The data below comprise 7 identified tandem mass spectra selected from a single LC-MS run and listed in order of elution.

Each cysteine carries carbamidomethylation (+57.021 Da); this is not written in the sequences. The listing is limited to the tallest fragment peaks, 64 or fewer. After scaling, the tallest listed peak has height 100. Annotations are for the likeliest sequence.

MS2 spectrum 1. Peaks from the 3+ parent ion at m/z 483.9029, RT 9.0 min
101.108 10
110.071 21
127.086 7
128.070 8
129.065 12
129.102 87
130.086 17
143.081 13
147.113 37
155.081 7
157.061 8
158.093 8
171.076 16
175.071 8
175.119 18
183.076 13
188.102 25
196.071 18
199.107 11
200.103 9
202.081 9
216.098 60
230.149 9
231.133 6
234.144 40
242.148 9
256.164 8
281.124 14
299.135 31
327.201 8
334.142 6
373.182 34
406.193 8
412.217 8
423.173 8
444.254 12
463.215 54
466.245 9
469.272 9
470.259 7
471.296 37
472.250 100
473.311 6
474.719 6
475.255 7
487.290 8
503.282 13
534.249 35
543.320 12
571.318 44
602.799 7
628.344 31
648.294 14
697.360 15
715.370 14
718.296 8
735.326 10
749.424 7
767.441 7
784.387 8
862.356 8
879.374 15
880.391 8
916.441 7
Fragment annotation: y1 +K 147.113, y2 +S 234.144, y4 +GD 406.193, y5 +G 463.215, y6 +A 534.249, y7 +N 648.294, y8 +S 735.326, y10 +GS 879.374, b3 +RSE 373.182, b4 +V 472.250, b5 +V 571.318, b6 +G 628.344, b7 +S 715.370, b9 +SN 916.441, y1-H2O 129.102, y1-NH3 130.086, y8-NH3 718.296, y10-NH3 862.356, b7-H2O 697.360, b8-H2O 784.387, a4 444.254, a5 543.320, internal AG 129.065, internal SS-H2O 157.061, internal SS 175.071, internal SN 202.081, internal VVG 256.164, imm K 101.108
Sequence: RSEVVGSSNAGGDSK
Probability correct: 0.99
Mods: none; Monoisotopic mass: 1448.6855 Da; Mass error: +0.9 ppm; Order taken from the database: R1-E3, G12-D13

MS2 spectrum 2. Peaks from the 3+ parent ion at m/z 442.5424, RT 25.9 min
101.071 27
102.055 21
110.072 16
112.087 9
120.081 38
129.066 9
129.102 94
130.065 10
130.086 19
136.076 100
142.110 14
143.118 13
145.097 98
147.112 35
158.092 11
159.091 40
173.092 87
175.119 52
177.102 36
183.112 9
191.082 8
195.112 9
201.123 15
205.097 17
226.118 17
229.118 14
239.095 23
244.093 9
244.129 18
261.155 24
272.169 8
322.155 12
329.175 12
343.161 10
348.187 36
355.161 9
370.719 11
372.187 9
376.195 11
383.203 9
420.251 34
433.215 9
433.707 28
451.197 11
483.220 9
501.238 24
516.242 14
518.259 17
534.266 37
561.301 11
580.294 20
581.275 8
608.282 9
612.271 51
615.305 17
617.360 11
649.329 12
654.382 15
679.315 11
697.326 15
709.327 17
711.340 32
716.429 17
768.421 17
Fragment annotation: y1 +K 147.112, y2 +N 261.155, y3 +S 348.187, y4 +W 534.266, y5 +Y 697.326, b2 +KD 244.129, b3 +Q 372.187, y1-H2O 129.102, y1-NH3 130.086, y5-H2O 679.315, b2-H2O 226.118, b3-NH3 355.161, b4-H2O 483.220, imm Q 101.071, imm E 102.055, imm Y 136.076, imm W 159.091
Sequence: KDQEQYWSNK
Probability correct: 0.99
Mods: none; Monoisotopic mass: 1324.6048 Da; Mass error: +0.4 ppm; Order taken from the database: K1-D2, E4-Q5

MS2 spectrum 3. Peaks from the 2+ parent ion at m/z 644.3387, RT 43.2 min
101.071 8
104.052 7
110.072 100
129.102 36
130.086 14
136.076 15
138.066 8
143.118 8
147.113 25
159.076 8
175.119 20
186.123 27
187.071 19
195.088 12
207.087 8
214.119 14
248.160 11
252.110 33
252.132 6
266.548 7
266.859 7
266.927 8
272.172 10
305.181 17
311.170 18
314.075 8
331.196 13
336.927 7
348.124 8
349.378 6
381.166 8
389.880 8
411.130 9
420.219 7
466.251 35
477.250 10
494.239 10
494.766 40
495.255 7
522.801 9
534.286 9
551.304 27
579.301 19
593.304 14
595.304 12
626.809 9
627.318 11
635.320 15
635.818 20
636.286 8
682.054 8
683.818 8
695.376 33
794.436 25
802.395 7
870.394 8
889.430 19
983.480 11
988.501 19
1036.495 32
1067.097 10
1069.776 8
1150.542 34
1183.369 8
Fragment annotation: y1 +K 147.113, y2 +T 248.160, y3 +G 305.181, y6 +YNI 695.376, y7 +V 794.436, y8²⁺ +H 466.251, y9 +G 988.501, y9²⁺ 494.766, y10²⁺ +I 551.304, b2 +GE 187.071, b5 +IGH 494.239, b6 +V 593.304, b8 +YN 870.394, b9 +I 983.480, y1-H2O 129.102, y1-NH3 130.086, a2 159.076, prec-H2O²⁺ 635.320, prec-NH3²⁺ 635.818, internal GH 195.088, imm H 110.072, imm Y 136.076
Sequence: GEIGHVYNIGTK
Probability correct: 0.99
Mods: none; Monoisotopic mass: 1286.6619 Da; Mass error: +0.7 ppm; Protein's organism: Marchantia polymorpha; Order taken from the database: G1-E2, Y7-N8

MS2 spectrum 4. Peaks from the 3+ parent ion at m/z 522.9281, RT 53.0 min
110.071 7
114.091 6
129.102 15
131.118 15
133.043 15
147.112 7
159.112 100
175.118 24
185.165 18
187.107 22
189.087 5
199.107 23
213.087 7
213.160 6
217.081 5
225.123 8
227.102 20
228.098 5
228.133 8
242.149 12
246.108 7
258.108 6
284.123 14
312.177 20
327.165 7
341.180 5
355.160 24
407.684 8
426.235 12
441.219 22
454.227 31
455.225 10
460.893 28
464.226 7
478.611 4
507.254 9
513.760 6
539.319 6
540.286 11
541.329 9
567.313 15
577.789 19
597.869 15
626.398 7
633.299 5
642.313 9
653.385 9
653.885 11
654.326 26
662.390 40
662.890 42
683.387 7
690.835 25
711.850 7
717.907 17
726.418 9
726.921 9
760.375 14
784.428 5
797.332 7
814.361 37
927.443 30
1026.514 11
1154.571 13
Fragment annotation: y1 +R 175.118, y2 +H 312.177, y3 +E 441.219, y4 +V 540.286, y5 +N 654.326, y6 +C 814.361, y6²⁺ 407.684, y7 +I 927.443, y7²⁺ 464.226, y8 +V 1026.514, y8²⁺ 513.760, y10 +GA 1154.571, y10²⁺ 577.789, y11²⁺ +E 642.313, y12²⁺ +P 690.835, y12³⁺ 460.893, b2 +SV 187.107, y6-NH3 797.332, y7-H2O²⁺ 455.225, y11-H2O²⁺ 633.299, a2 159.112, internal VI-CO 185.165, internal PE-CO 199.107, internal VI 213.160, internal PE 227.102, internal GAV 228.133, internal EGA 258.108, internal PEG 284.123, internal PEGA 355.160, internal PEGAV 454.227, internal PEGAVI 567.313, imm H 110.071, imm C(cam) 133.043
Sequence: SVPEGAVICNVEHR
Probability correct: 0.99
Mods: only the fixed ones; Monoisotopic mass: 1565.7620 Da; Mass error: +0.3 ppm; Protein's organism: Marchantia polymorpha; Order taken from the database: S1-V2, G5-A6

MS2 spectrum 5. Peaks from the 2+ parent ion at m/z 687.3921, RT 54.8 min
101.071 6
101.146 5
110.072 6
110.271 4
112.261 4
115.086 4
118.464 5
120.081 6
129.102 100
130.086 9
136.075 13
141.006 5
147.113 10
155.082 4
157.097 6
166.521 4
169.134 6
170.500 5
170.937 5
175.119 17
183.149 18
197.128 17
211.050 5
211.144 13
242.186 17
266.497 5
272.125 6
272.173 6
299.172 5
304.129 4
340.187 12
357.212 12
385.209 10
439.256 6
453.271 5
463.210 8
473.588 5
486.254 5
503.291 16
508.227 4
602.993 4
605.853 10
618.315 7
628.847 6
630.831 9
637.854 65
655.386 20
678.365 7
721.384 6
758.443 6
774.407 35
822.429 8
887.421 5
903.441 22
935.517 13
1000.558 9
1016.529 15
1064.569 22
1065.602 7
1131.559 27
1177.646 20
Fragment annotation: y1 +K 147.113, y6 721.384, y7 +T 822.429, y8 +I 935.517, y9 +E 1064.569, y10 +I 1177.646, y11²⁺ +P 637.854, b2 +VP 197.128, b4 +IE 439.256, y1-H2O 129.102, y1-NH3 130.086, y7-CH4SO 758.443, y11-CH4SO²⁺ 605.853, y11-H2O²⁺ 628.847, a2 169.134, prec-CH4SO²⁺ 655.386, internal PIE 340.187, internal PIEI 453.271
Sequence: VPIEITM(+15.99)GELKK
Probability correct: 0.99
Mods: oxidation on M7; Monoisotopic mass: 1372.7636 Da; Mass error: +4.4 ppm; Protein's organism: Marchantia polymorpha; Order taken from the database: M7-K11

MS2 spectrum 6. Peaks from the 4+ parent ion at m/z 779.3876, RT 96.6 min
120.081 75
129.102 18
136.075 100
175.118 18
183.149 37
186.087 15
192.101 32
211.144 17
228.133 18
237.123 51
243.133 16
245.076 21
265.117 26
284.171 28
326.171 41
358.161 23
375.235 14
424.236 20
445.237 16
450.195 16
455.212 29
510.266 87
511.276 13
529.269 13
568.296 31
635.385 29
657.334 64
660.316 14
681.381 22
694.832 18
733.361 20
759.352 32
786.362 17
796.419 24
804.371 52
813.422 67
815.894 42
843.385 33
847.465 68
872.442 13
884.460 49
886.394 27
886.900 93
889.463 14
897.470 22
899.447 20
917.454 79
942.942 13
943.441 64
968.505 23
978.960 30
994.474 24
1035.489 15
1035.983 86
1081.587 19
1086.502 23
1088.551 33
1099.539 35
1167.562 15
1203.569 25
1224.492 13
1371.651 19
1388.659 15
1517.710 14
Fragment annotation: y2 +HK 284.171, y4 +PE 510.266, y5 +F 657.334, y7 +GV 813.422, y8 +A 884.460, y10 +GF 1088.551, y11 +D 1203.569, y13 +NA 1388.659, y13²⁺ 694.832, y14 +E 1517.710, y14²⁺ 759.352, y15²⁺ +I 815.894, y16²⁺ +L 872.442, y18²⁺ +DE 994.474, y20²⁺ +PI 1099.539, y20³⁺ 733.361, b6 660.316, b8 +SG 804.371, b9 +L 917.454, b13 1371.651, y1-H2O 129.102, b5-H2O²⁺ 265.117, b8-H2O 786.362, b9-H2O 899.447, a9 889.463, internal LP-CO 183.149, internal NA 186.087, internal LP 211.144, internal AGV 228.133, internal EL 243.133, internal DE 245.076, internal PID 326.171, internal IDE 358.161, internal PIDE 455.212, internal PIDEL 568.296, internal PIDELI 681.381, imm F 120.081
Sequence: SKDESISGLPIDELIENADGFAGVFPEHK
Probability correct: 0.99
Mods: none; Monoisotopic mass: 3113.5193 Da; Mass error: +0.6 ppm; Order taken from the database: S1-I6, S7-G8, P10-I11, D12-E13, N17-A18, G20-F21, G23-V24, P26-E27, H28-K29

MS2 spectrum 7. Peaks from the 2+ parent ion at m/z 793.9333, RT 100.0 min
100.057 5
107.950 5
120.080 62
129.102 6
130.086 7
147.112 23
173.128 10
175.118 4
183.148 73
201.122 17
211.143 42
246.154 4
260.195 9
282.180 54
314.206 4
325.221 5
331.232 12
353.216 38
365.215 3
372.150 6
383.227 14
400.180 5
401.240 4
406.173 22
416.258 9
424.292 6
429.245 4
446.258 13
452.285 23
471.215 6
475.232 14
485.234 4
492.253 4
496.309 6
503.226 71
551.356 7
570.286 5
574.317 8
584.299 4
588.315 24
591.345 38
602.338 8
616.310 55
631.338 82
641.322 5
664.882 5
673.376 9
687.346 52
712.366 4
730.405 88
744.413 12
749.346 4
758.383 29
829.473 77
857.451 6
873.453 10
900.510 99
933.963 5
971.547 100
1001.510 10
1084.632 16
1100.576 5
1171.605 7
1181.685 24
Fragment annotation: y1 +K 147.112, y2 +I 260.195, y3 +A 331.232, y4 +D 446.258, y5 +Q 574.317, y6 +G 631.338, y7 +V 730.405, y8 +V 829.473, y9 +A 900.510, y10 +A 971.547, y11 +L 1084.632, y12 +P 1181.685, y12²⁺ 591.345, y13²⁺ +F 664.882, b3 +(-17.03)-QFF 406.173, b4 +P 503.226, b5 +L 616.310, b6 +A 687.346, b7 +A 758.383, b8 +V 857.451, y1-H2O 129.102, y1-NH3 130.086, y3-NH3 314.206, a4 475.232, a5 588.315, internal PL-CO 183.148, internal PL 211.143, internal PLA 282.180, internal PLAA 353.216, internal GQDA 372.150, internal VGQD 400.180, internal FPLA 429.245, internal PLAAV 452.285, internal PLAAVV 551.356, imm F 120.080
Sequence: (-17.03)-QFFPLAAVVGQDAIK
Probability correct: 0.99
Mods: cyclisation to pyroglutamate on the N-terminus; Monoisotopic mass: 1585.8504 Da; Mass error: +1.0 ppm; Protein's organism: Marchantia polymorpha; Order taken from the database: Q1-F2
Further peaks fit a co-eluting peptide: TVISIPNGPSELAVQEAAWGLAR (3+), giving y1 175.118, b2 201.122, y2 246.154, b4 401.240, y4 416.258, y5 602.338, y6 673.376, y7 744.413, y8 873.453, y9 1001.510, y10 1100.576

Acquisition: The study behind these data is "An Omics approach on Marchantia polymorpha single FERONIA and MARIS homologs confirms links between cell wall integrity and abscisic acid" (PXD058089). The sample derives from Marchantia polymorpha. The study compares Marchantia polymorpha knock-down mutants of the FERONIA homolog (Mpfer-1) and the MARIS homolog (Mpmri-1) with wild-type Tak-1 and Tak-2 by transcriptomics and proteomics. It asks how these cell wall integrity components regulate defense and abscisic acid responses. Conditions of this sample: run type: fraction series; material: thallus with rhizoids; pooled conditions: Tak-1, Tak-2, Mpfer-1, Mpmri-1; extract: strong cation exchange fractionation; fraction: SCX fraction 8. Peptides were generated by digestion with trypsin. Data were collected with HCD fragmentation on Q Exactive Plus.